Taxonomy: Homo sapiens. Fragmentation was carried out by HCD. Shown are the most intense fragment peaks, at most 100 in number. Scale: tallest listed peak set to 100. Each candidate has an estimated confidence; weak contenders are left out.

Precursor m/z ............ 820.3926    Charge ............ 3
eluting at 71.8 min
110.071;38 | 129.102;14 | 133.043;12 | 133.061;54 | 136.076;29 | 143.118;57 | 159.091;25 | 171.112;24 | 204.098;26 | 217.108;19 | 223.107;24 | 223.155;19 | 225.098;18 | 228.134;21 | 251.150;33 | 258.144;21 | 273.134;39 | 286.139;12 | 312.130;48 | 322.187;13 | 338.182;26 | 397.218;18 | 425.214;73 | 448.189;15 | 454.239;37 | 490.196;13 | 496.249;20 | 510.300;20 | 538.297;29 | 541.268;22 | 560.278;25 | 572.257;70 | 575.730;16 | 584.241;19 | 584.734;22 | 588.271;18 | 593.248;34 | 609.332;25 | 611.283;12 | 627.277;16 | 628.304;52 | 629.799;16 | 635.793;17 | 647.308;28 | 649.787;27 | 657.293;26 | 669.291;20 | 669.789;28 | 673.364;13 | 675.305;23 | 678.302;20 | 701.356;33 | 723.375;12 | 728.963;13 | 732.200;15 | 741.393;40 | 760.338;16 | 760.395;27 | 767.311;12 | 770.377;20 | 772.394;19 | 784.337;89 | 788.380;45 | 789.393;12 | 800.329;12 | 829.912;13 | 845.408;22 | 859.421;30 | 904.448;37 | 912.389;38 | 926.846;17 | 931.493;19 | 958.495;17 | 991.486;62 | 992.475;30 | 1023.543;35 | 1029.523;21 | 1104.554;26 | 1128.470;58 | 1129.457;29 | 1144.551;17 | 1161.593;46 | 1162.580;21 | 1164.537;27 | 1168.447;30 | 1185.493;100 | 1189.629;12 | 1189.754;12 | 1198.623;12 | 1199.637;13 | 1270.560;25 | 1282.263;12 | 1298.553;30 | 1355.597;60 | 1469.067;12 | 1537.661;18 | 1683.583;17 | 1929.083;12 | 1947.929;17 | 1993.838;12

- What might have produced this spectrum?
  NWRDPDQTDGLGLSYLSSHIAN
Estimated probability: 99%

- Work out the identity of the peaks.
  110.07 [H immonium] | 133.06 [y_1] | 136.08 [Y immonium] | 143.12 [int(GL-CO)] | 159.09 [W immonium] | 171.11 [int(GL)] | 204.10 [y_2] | 223.16 [int(HI-CO)] | 225.10 [int(SH)] | 228.13 [int(GLG)] | 251.15 [int(HI)] | 258.14 [int(GLS)] | 273.13 [a_2] | 286.14 [int(DGL)] | 312.13 [int(SSH)] | 322.19 [int(HIA)] | 338.18 [int(SHI)] | 425.21 [int(LSSH)] | 448.19 [b_7-NH3^2] | 454.24 [y_4] | 496.25 [y_9^2] | 541.27 [y_5] | 572.26 [b_4] | 584.24 [b_10-H2O^2] | 584.73 [b_10-NH3^2] | 593.25 [b_10^2] | 611.28 [y_6-NH3] | 628.30 [y_6] | 649.79 [b_11^2] | 669.29 [b_12-H2O^2] | 669.79 [b_12-NH3^2] | 678.30 [b_12^2] | 723.38 [y_7-H2O] | 741.39 [y_7] | 767.31 [b_6-NH3] | 784.34 [b_6] | 829.91 [y_16-NH3^2] | 904.45 [y_8] | 912.39 [b_7] | 991.49 [y_9] | 1104.55 [y_10] | 1128.47 [b_9] | 1144.55 [y_11-NH3] | 1161.59 [y_11] | 1164.54 [y_21-NH3^2] | 1168.45 [b_10-NH3] | 1185.49 [b_10] | 1298.55 [b_11] | 1355.60 [b_12]